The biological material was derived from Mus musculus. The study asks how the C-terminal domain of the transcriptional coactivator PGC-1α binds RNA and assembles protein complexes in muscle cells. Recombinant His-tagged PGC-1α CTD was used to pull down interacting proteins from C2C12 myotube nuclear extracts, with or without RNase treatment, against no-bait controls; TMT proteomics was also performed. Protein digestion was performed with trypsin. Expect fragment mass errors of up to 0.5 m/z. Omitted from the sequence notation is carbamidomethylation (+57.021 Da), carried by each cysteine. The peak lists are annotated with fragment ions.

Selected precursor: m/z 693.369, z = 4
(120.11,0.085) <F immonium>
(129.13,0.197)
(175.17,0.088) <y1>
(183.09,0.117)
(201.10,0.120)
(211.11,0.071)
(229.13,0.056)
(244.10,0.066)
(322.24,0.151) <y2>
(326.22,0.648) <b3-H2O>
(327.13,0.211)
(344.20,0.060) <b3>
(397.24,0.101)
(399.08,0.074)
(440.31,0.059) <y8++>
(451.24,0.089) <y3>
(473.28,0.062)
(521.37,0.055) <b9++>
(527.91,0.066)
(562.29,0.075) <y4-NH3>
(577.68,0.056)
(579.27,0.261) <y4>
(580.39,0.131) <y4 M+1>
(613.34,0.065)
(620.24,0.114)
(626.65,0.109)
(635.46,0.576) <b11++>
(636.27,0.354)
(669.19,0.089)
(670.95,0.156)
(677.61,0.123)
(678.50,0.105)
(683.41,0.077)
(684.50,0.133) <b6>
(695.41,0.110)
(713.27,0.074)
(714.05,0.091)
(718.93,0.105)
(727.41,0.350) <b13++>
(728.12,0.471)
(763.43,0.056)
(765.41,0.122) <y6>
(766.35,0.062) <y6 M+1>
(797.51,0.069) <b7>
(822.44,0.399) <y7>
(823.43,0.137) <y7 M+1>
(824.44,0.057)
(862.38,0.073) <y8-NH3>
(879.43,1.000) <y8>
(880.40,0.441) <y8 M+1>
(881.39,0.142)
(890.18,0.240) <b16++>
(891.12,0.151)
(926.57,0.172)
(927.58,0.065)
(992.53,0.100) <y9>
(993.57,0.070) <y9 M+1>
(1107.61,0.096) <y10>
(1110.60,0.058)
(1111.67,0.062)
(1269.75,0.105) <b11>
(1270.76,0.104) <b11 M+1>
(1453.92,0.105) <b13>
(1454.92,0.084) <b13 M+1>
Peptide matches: {"TNKPSRLPFLDIAPLDIGGADQEFR": 0.99}
Calculated monoisotopic mass: 2769.4450 Da; Matched intensity: 60%; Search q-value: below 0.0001; Precursor neutral mass: 2769.447 Da